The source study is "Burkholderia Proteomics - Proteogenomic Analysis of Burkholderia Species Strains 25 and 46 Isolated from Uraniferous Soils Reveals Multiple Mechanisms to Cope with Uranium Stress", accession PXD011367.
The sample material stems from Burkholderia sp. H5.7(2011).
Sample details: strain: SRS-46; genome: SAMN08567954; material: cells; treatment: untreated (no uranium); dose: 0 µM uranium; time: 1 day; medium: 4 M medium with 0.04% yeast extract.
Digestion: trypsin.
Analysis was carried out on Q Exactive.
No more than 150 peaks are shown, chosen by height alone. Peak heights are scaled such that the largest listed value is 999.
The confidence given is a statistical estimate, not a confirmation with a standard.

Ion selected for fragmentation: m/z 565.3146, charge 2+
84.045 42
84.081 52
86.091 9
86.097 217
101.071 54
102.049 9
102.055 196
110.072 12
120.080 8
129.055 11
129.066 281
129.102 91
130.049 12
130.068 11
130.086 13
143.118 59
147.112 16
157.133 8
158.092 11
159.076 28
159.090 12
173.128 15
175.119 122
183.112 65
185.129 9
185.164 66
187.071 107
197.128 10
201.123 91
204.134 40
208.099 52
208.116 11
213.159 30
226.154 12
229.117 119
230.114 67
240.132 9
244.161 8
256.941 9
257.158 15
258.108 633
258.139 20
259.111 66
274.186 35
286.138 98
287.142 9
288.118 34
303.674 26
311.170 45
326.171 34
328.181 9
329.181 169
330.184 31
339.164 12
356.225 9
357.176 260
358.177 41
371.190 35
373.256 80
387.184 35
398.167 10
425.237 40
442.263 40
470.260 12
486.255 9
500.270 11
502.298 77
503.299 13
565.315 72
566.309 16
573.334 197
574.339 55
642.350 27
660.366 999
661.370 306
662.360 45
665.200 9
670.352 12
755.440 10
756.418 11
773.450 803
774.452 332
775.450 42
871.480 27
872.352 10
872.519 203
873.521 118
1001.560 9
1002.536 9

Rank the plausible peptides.
  AGEVISAEVVR - 0.99

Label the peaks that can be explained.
[(84.045, "E-H2O immonium"), (86.097, "L/I immonium"), (101.071, "a2"), (102.055, "E immonium"), (129.066, "b2"), (130.068, "b2 isotope"), (158.092, "y1-NH3"), (159.076, "SA internal"), (173.128, "IS-CO internal"), (175.119, "y1"), (183.112, "IS-H2O internal"), (185.164, "VI-CO internal"), (187.071, "GE internal"), (201.123, "IS internal"), (213.159, "VI internal"), (229.117, "EV internal"), (230.114, "a3"), (257.158, "y2-NH3"), (258.108, "b3"), (259.111, "b3 isotope"), (274.186, "y2"), (286.138, "GEV internal"), (287.142, "GEV internal isotope"), (288.118, "SAE internal"), (329.181, "a4"), (330.184, "a4 isotope"), (339.164, "b4-H2O"), (356.225, "y3-NH3"), (357.176, "b4"), (358.177, "b4 isotope"), (373.256, "y3"), (387.184, "SAEV internal"), (442.263, "a5"), (470.260, "b5"), (502.298, "y4"), (503.299, "y4 isotope"), (565.315, "precursor++"), (573.334, "y5"), (574.339, "y5 isotope"), (642.350, "y6-H2O"), (660.366, "y6"), (661.370, "y6 isotope"), (755.440, "y7-H2O"), (756.418, "y7-NH3"), (773.450, "y7"), (774.452, "y7 isotope"), (775.450, "y7 2nd isotope"), (872.519, "y8"), (873.521, "y8 isotope"), (1001.560, "y9")]